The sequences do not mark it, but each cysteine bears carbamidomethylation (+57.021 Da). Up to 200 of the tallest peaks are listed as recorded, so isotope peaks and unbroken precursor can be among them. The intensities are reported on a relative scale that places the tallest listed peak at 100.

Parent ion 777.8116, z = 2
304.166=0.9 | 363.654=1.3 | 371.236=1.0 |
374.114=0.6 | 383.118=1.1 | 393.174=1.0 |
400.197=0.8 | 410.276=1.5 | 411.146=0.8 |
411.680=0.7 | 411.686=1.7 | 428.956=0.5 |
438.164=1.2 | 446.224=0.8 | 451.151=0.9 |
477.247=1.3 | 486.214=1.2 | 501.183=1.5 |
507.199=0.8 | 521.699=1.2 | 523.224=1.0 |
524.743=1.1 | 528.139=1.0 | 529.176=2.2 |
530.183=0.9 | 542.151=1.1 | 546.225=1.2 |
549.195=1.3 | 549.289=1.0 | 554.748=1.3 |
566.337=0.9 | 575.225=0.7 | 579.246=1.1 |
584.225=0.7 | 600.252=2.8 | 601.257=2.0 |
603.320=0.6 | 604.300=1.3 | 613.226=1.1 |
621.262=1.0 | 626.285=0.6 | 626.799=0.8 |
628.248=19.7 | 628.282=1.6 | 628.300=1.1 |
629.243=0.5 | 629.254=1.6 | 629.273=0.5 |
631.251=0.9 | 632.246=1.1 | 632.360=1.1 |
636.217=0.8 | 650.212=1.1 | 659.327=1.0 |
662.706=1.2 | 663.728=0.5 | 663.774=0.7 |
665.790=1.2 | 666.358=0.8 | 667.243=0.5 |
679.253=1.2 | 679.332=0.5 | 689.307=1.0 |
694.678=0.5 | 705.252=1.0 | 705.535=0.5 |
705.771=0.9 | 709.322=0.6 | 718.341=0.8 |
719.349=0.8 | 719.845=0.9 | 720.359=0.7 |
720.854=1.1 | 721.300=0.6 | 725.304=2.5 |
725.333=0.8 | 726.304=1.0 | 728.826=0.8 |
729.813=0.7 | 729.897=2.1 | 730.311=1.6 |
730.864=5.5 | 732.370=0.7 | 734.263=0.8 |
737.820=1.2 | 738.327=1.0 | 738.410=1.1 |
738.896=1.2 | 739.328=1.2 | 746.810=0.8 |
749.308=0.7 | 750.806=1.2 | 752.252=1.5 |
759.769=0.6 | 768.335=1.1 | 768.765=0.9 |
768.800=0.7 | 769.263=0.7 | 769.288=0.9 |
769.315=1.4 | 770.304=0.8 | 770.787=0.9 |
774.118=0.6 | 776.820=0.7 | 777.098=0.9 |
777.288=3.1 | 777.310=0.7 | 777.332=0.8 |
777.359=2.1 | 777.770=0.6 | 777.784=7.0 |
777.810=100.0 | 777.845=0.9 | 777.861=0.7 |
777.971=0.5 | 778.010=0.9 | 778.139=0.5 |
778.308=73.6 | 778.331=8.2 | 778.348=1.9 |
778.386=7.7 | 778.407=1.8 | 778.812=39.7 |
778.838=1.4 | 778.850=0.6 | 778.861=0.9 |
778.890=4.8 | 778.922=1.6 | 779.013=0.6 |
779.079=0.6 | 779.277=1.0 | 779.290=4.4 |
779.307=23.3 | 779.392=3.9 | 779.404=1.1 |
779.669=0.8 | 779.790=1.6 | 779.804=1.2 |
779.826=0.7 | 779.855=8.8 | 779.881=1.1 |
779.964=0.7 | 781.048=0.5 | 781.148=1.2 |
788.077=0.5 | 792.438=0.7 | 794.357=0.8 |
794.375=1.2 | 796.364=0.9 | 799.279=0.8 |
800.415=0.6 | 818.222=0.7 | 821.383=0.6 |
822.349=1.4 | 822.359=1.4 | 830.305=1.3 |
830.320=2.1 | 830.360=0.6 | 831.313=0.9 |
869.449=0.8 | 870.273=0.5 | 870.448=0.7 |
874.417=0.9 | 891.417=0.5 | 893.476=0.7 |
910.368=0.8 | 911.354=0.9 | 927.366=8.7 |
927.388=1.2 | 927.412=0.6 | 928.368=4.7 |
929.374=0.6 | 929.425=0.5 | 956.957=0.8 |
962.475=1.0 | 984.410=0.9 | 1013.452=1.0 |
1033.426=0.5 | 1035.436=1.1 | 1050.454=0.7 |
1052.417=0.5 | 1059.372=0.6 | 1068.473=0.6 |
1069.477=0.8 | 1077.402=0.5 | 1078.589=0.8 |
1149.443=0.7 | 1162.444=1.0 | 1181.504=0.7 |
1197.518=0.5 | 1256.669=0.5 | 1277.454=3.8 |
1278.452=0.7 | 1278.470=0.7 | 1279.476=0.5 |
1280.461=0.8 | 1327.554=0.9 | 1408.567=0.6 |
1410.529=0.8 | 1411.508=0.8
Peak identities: 383.118 (b2-NH3); 393.174 (y3); 411.686 (b6 2+); 501.183 (a3); 529.176 (b3); 530.183 (b3 13C); 600.252 (a4); 601.257 (a4 13C); 628.248 (b4); 636.217 (y4); 725.304 (b5); 726.304 (b5 13C); 728.826 (parent-H3PO4 2+); 768.800 (parent-H2O 2+); 769.288 (parent-NH3 2+); 777.810 (parent 2+); 794.357 (a6); 822.359 (b6); 830.320 (y6); 927.366 (y7); 928.368 (y7 13C); 929.374 (y7 13C2); 1162.444 (b8); 1277.454 (b9); 1278.452 (b9 13C)
Top candidate: Y(ph)REVPPPY(ph)DMK (0.99)
PTMs: phosphorylation on Y1 and phosphorylation on Y8 | Formula: C64H97N15O24P2S | Calculated mass: 1553.6027 Da | Share of listed intensity explained: 33% | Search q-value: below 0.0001 | Protein: E3 ubiquitin-protein ligase RBBP6 (RBBP6, Q7Z6E9) | Observed mass: 1553.609 Da

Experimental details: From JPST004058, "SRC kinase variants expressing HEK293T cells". Species of origin: Homo sapiens. Experimental condition: strain: HEK293T; material: cell lysate; extract: TiO2 phosphopeptide enrichment. Digest: trypsin.